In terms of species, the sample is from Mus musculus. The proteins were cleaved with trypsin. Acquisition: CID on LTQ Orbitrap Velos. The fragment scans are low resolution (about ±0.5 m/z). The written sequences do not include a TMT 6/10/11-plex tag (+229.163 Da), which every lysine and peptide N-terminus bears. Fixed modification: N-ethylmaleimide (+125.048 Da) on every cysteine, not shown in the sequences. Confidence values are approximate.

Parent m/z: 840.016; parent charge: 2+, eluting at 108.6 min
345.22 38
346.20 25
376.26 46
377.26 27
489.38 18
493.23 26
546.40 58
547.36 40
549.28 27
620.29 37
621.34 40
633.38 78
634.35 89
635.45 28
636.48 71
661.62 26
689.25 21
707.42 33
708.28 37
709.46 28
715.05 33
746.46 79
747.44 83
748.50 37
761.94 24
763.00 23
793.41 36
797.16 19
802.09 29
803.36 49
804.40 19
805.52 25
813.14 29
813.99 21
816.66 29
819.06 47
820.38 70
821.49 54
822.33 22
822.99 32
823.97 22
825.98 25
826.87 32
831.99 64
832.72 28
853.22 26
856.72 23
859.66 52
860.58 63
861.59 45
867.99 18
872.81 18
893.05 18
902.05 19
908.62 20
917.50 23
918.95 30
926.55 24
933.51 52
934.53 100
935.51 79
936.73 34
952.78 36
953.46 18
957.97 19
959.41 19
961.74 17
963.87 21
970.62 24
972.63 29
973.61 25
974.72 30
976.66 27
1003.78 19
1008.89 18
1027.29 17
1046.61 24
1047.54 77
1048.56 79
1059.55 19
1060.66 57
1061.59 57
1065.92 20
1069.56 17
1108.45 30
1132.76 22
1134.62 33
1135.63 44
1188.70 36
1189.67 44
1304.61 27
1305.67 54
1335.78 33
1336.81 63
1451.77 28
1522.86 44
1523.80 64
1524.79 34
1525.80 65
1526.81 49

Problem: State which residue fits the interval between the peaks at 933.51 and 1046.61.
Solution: Measured gap 113.10 versus residue mass 113.08: a match to leucine or isoleucine (L/I).

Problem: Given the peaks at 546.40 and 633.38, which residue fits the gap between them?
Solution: The peaks are 86.98 apart, matching serine (S) with residue mass 87.03.

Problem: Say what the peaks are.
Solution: y_1 at 376.26; y_2 at 489.38; y_3 at 546.40; y_4 at 633.38; y_5 at 746.46; y_6 at 859.66; y_7 at 972.63; y_8 at 1059.55; b_1 at 345.22; b_3 at 549.28; b_4 at 620.29; b_5 at 707.42; b_6 at 820.38; b_7 at 933.51; b_8 at 1046.61; b_5-H2O at 689.25

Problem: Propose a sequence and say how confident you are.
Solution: DFGASLLLSGLK, near certain, 99%

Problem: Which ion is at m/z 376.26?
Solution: The identity of the m/z 376.26 peak is y_1: the last residue (K), charge 1+.

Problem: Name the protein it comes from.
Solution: Small ribosomal subunit protein mS27 (Mrps27, Q8BK72), residues 203 to 214.